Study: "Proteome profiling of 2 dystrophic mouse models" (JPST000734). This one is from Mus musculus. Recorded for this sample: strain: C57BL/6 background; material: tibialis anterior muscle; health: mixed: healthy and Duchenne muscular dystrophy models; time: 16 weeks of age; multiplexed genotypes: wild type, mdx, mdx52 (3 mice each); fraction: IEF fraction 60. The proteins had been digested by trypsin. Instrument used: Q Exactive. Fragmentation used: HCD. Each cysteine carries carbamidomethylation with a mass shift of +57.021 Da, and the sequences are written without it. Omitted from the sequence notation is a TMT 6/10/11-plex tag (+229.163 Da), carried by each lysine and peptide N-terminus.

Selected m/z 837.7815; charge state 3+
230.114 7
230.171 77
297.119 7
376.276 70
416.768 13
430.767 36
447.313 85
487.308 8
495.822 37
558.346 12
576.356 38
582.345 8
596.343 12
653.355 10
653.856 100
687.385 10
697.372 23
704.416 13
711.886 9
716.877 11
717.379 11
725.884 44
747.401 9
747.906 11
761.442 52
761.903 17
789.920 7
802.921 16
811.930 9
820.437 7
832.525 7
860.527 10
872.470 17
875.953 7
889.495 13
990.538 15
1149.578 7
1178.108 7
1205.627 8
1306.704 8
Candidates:
1. SKGELW(+31.99)DSGATQGQEAK, probable, 90%
PTMs: dioxidation on W6
Calculated monoisotopic mass: 2510.3221 Da
Mass error: +0.2 ppm
Share of listed intensity explained: 83%
Bonds covered: 13 of 16
Precursor neutral mass: 2510.323 Da
Annotated peaks:
  230.114 internal TQ
  230.171 tag ion
  376.276 y1
  430.767 b4²⁺
  447.313 y2
  487.308 b5²⁺
  558.346 y3-H2O
  576.356 y3
  596.343 b6²⁺
  653.856 b7²⁺
  687.385 y4-NH3
  697.372 b8²⁺
  704.416 y4
  716.877 b9-H2O²⁺
  717.379 b9-H2O²⁺+i
  725.884 b9²⁺
  761.442 y5
  802.921 b11-H2O²⁺
  811.930 b11²⁺
  832.525 a4
  860.527 b4
  872.470 y6-NH3
  875.953 b12²⁺
  889.495 y6
  990.538 y7
  1205.627 y10
  1306.704 b7